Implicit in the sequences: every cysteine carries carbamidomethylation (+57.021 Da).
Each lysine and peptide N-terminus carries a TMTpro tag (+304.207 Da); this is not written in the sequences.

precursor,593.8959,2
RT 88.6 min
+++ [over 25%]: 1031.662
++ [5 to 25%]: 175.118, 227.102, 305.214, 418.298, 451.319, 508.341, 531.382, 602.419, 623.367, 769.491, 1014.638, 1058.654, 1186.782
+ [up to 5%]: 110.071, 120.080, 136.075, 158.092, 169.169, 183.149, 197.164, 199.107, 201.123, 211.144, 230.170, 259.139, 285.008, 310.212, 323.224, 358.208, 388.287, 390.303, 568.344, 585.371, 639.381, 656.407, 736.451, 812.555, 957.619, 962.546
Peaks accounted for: 175.118: y1; 585.371: y5; 656.407: y6; 769.491: y7; 418.298: b1; 531.382: b2; 602.419: b3; 812.555: b5; 158.092: y1-17; 259.139: y2-17; 358.208: y3-17; 568.344: y5-17; 639.381: y6-17; 390.303: a1; 1186.782: p; 310.212: internal-PLV; 305.214: whole tag
Best hit: IIAPLVTR
Certainty: 99%
Lower-ranked matches: none
PTMs: only the fixed ones; Formula: C49[13C]7H100N12[15N]2O13; Theoretical neutral mass: 1185.7770 Da; Precursor error: +0.2 ppm; Matched intensity: 34%; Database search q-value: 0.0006; Protein match: Procollagen-lysine,2-oxoglutarate 5-dioxygenase 2 (Plod2, Q9R0B9); Organism: Mus musculus; Precursor neutral mass: 1185.777 Da; Residues whose order the peaks leave open: P4-L5, V6-T7

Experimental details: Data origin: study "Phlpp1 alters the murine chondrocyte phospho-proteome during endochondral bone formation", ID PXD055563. The sample derives from Mus musculus. The study asks whether the phosphatases Phlpp1 and Phlpp2 regulate endochondral ossification and how their loss changes chondrocyte signaling. Chondrocytes from wild type, Phlpp1-/-, Phlpp2-/- and Phlpp1/2 double knockout mice were profiled by TMTpro-multiplexed total and phospho-proteomics, alongside transcriptomics. Experimental condition: material: chondrocytes; extract: total protein (unenriched); fraction: 10. Proteins were digested with trypsin. Tandem mass spectra were obtained on Orbitrap Fusion Lumos.